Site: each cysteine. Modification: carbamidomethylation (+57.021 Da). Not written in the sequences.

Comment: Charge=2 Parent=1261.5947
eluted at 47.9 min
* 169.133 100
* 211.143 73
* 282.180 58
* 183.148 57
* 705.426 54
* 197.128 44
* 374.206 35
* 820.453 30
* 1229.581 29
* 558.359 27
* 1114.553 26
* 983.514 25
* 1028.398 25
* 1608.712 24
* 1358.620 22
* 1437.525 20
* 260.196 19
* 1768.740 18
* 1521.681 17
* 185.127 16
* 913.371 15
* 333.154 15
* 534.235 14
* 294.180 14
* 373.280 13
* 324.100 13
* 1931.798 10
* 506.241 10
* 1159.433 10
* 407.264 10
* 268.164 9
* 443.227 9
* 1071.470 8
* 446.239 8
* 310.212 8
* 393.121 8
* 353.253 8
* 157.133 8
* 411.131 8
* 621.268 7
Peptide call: LAPVPLYCSYEDMYDFGQILK (confidence 99%)
Modified residues: only the fixed ones | Monoisotopic mass: 2521.1909 Da | Share of listed intensity explained: 90% | Bonds covered: 16 of 20 | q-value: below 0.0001 | Protein match: Kynureninase (kynU, A5FMM4) | Location: 399-419 | Species: Flavobacterium johnsoniae | Observed mass: 2521.175 Da | Order not shown by the fragments: L1-A2, P5-L6, G17-Q18, L20-K21
Assigned peaks: 157.133 (a(2)), 169.133 (int. PV-CO), 183.148 (int. PL-CO), 185.127 (b(2)), 197.128 (int. PV), 211.143 (int. PL), 260.196 (y(2)), 268.164 (int. APV), 282.180 (b(3)), 294.180 (int. PVP), 310.212 (int. VPL), 324.100 (int. YC), 333.154 (int. FGQ), 373.280 (y(3)), 374.206 (int. PLY), 393.121 (int. YCS-H2O), 407.264 (int. PVPL), 411.131 (int. YCS), 446.239 (int. FGQI), 534.235 (int. PLYC), 558.359 (y(5)), 621.268 (int. PLYCS), 705.426 (y(6)), 820.453 (y(7)), 983.514 (y(8)), 1071.470 (y(17)++), 1114.553 (y(9)), 1229.581 (y(10)), 1358.620 (y(11)), 1521.681 (y(12)), 1608.712 (y(13)), 1768.740 (y(14)), 1931.798 (y(15))

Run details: The sample derives from Flavobacterium johnsoniae UW101. Recorded for this sample: strain: UW101; material: soluble fraction; extract: SDS-PAGE gel bands, trypsin digest. The peptides come from proteins digested with trypsin. Instrument = Orbitrap Fusion Lumos.